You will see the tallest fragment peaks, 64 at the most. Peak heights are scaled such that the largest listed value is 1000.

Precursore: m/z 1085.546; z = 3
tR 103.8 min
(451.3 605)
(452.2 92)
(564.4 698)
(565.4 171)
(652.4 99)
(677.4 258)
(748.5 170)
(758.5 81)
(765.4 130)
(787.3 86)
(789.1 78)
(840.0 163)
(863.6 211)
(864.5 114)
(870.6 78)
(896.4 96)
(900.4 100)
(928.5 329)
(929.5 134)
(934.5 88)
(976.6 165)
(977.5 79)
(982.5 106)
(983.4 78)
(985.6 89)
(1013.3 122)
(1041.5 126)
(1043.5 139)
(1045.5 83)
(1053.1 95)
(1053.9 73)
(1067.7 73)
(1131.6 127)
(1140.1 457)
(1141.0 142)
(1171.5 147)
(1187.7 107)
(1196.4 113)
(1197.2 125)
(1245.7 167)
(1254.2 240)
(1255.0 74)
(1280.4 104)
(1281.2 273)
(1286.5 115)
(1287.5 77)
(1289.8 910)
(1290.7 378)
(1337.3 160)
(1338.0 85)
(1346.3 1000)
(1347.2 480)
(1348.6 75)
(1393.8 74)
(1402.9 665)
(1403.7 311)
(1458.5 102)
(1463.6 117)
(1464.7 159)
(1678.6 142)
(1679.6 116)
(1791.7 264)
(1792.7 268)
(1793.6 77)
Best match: [TMTpro]-AFELYDQDGN[Deamidated]GYIDENELDALLK[TMTpro]
Est. probability: 98%
Modified residues: a TMTpro tag on the N-terminus, deamidation on N10 and a TMTpro tag on K23
Explained intensity: 73%
Bond coverage: 17 of 22
Protein: Calbindin (CALB1, P05937)
Organism: Homo sapiens
Residues whose order the peaks leave open: A1-E3, G9-N10, E15-E17
What each peak is: y1 (451.3), y1 13C (452.2), y2 (564.4), y2 13C (565.4), b3 (652.4), y3 (677.4), y4 (748.5), b11^2 (758.5), b4 (765.4), y11^2 (789.1), b12^2 (840.0), y5 (863.6), y5 13C (864.5), y12^2 (870.6), b13^2 (896.4), b5 (928.5), b5 13C (929.5), y6 (976.6), y6 13C (977.5), b6 (1043.5), b17^2 (1140.1), b7 (1171.5), b18-H2O^2 (1187.7), b18^2 (1196.4), y19^2 (1245.7), b19^2 (1254.2), b8 (1286.5), b8 13C (1287.5), b20^2 (1289.8), b21-H2O^2 (1337.3), b21^2 (1346.3), y9 (1348.6), b22-H2O^2 (1393.8), b22^2 (1402.9), b10 (1458.5), y10 (1463.6), b12 (1678.6), b12 13C (1679.6), b13 (1791.7), b13 13C (1792.7)

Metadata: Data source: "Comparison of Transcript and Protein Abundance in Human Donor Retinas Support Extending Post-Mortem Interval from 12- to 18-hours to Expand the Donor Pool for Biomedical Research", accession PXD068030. The sample derives from Homo sapiens. Recorded for this sample: material: retina (macular punch inferior to fovea); mixed in multiplex: post-mortem interval 12 h and 18 h, 7 donors; fraction: high pH fraction 21% acetonitrile. Enzyme: trypsin. Fragmentation: CID; instrument: Orbitrap Eclipse. Expect fragment mass errors of up to 0.5 m/z.